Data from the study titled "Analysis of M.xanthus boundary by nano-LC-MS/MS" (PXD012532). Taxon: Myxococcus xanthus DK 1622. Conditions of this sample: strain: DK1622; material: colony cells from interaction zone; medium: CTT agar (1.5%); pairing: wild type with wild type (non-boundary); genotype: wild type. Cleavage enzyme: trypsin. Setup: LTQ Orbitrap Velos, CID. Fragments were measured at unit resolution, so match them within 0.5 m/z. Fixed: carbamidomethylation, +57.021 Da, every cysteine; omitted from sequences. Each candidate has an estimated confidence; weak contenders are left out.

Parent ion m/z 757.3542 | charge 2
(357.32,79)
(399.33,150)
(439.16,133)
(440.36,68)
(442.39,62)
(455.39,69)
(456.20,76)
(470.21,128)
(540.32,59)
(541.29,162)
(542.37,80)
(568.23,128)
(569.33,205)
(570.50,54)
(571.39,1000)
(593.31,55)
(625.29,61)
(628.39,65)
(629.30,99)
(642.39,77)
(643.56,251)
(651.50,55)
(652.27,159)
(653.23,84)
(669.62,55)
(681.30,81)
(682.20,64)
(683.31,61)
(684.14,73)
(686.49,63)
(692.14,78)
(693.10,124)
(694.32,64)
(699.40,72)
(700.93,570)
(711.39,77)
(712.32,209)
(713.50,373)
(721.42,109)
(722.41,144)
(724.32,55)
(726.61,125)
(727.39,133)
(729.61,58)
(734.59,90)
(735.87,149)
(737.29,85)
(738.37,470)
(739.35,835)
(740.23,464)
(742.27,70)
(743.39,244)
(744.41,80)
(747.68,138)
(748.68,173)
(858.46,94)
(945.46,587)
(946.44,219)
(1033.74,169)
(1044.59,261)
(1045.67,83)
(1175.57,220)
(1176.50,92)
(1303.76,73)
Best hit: LPQMVSDNTESHR
Reliability: 0.99
Modifications: none
Molecular formula: C61H100N20O23S
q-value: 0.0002
Protein match: 3,4-dihydroxy-2-butanone 4-phosphate synthase (ribBA, Q1D6W6)
Location: 74-86
Precursor neutral mass: 1512.694 Da
Order not fixed by the main ion series: T9-E10, S11-R13
Fragment ions: 399.33: y3 | 629.30: y5 | 743.39: y6 | 858.46: y7 | 945.46: y8 | 1044.59: y9 | 1175.57: y10 | 1303.76: y11 | 652.27: y11(2+) | 700.93: y12(2+) | 470.21: b4 | 569.33: b5 | 442.39: a4 | 541.29: a5 | 628.39: a6 | 748.68: precursor-H2O(2+) | 570.50: b5+i | 744.41: y6+i | 946.44: y8+i | 1045.67: y9+i | 1176.50: y10+i